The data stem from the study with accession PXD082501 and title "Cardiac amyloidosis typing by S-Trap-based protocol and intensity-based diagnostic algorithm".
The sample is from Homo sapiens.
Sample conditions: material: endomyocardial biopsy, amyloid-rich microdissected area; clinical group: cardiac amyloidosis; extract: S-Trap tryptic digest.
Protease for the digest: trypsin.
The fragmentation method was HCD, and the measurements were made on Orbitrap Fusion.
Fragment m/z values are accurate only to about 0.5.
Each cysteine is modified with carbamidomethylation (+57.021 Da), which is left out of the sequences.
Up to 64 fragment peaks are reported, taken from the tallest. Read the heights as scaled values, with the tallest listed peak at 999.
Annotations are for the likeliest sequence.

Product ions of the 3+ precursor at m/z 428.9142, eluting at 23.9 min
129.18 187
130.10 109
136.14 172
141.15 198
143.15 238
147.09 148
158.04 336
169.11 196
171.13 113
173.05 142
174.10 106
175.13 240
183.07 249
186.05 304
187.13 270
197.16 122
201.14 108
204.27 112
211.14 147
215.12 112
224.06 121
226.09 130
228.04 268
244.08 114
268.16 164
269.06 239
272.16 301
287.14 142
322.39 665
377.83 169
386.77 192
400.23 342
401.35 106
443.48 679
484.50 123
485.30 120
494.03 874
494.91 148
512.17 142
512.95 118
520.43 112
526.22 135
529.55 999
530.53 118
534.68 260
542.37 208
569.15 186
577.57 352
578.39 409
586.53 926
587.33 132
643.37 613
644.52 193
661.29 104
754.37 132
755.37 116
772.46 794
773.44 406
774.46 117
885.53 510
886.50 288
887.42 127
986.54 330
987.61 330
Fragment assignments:
* 175.13 = y1 +R
* 272.16 = y2 +P
* 542.37 = y4 +K[+14.0157]Q
* 643.37 = y5 +T
* 322.39 = y5^2
* 772.46 = y6 +E
* 386.77 = y6^2
* 986.54 = y8 +TL
* 494.03 = y8^2
* 529.55 = y9^2 +A
* 586.53 = y10^2 +N
* 228.04 = b2 +IN
* 211.14 = b2-NH3
* 400.23 = y3 or b4
* 443.48 = y7^2 or b8^2
* 885.53 = y7 or b8
* 644.52 = y5 isotope
* 773.44 = y6 isotope
Candidates:
#1 INATLETK[+14.0157]QPR - 0.90
Mods: methylation on K8
Elemental formula: C55H97N17O18
Calculated mass: 1283.7197 Da
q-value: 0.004
Residues whose order the peaks leave open: T4-L5, K8-Q9